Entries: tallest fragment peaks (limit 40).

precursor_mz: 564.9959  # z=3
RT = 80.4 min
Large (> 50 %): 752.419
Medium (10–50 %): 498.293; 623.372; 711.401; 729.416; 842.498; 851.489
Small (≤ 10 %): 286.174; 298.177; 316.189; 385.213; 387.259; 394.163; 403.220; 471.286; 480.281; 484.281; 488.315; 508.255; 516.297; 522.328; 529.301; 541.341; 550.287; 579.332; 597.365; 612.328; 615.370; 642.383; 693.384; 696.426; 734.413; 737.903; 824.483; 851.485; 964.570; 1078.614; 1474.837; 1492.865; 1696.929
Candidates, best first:
  TVTTLVNLVETYIVK	0.99
Mods: none
Molecular formula: C78H133N17O24
Explained intensity: 84%
Backbone bonds with an ion: 9 of 14
Taxon: Bos taurus
Measured neutral mass: 1691.966 Da
Residues the ladder does not order: T1-V2, Y12-K15
Peak labels: {"y4": 522.328, "y5": 623.372, "y6": 752.419, "y7": 851.489, "y8": 964.570, "y9": 1078.614, "y13": 1492.865, "b4": 403.220, "b5": 516.297, "b6": 615.370, "b7": 729.416, "b8": 842.498, "y6-H2O": 734.413, "y13-H2O": 1474.837, "b4-H2O": 385.213, "b5-H2O": 498.293, "b6-H2O": 597.365, "b7-H2O": 711.401, "b8-H2O": 824.483, "int. TTL-H2O": 298.177, "int. TTL": 316.189, "int. ETY": 394.163}

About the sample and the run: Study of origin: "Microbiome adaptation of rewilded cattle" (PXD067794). Source organism: Bos taurus. Microbial cells washed off faeces with tert-butanol/Tween buffer, bead-beaten in SDS lysis buffer, cleaned by SDS-PAGE, in-gel trypsin digestion; nano-LC-MS/MS on a timsTOF Pro. Conditions of this sample: material: feces; setting: rewilded free-ranging herd, forest and coastal foraging; extract: microbial cell protein, in-gel tryptic digest. Protease used: trypsin. MS instrument: timsTOF Pro.